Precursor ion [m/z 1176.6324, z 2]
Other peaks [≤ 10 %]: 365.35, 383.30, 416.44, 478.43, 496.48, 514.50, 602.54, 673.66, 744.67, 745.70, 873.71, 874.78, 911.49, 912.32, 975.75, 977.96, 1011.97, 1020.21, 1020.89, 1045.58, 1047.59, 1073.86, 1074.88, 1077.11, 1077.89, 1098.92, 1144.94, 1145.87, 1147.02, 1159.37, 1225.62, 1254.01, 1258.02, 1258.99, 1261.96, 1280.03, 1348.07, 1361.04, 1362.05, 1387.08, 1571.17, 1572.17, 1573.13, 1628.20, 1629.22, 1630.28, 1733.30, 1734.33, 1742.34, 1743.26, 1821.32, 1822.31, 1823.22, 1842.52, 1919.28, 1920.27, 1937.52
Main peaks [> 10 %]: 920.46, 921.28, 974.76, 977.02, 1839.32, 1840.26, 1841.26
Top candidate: TVISIPNGPSELAVTEAAWGLAR, probability 99%
Modified residues: none
Precursor error: +0.7 ppm
Backbone bonds with an ion: 12 of 22
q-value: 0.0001
Species: Selaginella moellendorffii
Observed mass: 2351.250 Da
Explained peaks:
602.54 → y(5)
673.66 → y(6)
744.67 → y(7)
873.71 → y(8)
974.76 → y(9)
1073.86 → y(10)
1144.94 → y(11)
1258.02 → y(12)
1571.17 → y(15)
1628.20 → y(16)
1839.32 → y(18)
920.46 → y(18)^2
1020.21 → y(20)^2
1280.03 → b(13)
1822.31 → y(18)-NH3
496.48 → b(5)-H2O
1261.96 → b(13)-H2O
1361.04 → b(14)-H2O
1919.28 → b(19)-H2O
1920.27 → b(19)-NH3
745.70 → y(7) isotope
874.78 → y(8) isotope
975.75 → y(9) isotope
1074.88 → y(10) isotope
1145.87 → y(11) isotope
1258.99 → y(12) isotope
1572.17 → y(15) isotope
1629.22 → y(16) isotope
1823.22 → y(18)-NH3 isotope
1840.26 → y(18) isotope

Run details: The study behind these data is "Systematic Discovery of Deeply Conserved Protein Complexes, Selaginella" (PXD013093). Taxon: Selaginella moellendorffii. Conditions of this sample: run type: fraction series; material: green tissue; extract: native protein extract, size exclusion chromatography; fraction: SEC fraction 20. Digestion enzyme: trypsin. Acquisition was done on Orbitrap Fusion Lumos. Fragment masses are of low resolution, good to about 0.5 m/z.